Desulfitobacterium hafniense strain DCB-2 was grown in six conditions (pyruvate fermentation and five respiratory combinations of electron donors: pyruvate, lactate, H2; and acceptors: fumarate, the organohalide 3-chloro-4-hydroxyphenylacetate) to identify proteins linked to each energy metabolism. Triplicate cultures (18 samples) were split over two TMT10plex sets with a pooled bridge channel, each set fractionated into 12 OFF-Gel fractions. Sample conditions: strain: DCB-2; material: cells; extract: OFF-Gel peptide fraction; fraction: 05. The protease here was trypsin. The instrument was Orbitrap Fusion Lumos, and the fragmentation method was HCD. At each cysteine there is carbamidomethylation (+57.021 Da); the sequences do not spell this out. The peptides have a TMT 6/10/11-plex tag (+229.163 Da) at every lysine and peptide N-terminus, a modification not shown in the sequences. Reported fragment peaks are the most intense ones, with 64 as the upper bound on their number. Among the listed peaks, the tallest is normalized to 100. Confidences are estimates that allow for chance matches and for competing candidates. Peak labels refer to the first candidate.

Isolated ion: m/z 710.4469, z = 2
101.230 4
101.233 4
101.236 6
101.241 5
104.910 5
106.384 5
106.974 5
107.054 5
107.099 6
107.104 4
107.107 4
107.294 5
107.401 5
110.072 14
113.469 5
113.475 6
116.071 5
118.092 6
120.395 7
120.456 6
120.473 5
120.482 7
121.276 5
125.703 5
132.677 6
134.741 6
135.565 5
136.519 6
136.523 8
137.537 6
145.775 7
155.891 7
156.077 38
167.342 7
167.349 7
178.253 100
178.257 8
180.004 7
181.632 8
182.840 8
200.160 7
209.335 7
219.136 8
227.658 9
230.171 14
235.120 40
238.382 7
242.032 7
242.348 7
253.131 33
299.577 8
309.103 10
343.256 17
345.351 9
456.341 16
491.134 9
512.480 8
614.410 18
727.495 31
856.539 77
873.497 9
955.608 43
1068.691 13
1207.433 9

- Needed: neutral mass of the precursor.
  Neutral mass = 2 × (m/z − 1.00728) = 1418.879 Da.

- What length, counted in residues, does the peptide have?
  The peptide is 11 residues long.

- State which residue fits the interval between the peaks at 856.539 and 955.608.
  For a gap of 99.069, the match is valine (V), with residue mass 99.068.

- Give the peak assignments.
  156.08 y1 +H, 253.13 y2 +P, 343.26 b1 +I, 456.34 b2 +L, 614.41 b4 +SA, 727.50 b5 +L, 856.54 b6 +E, 955.61 b7 +V, 1068.69 b8 +L, 235.12 y2-H2O, 110.07 imm H, 230.17 intact tag

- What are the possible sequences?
    ILSALEVLVPH (99%)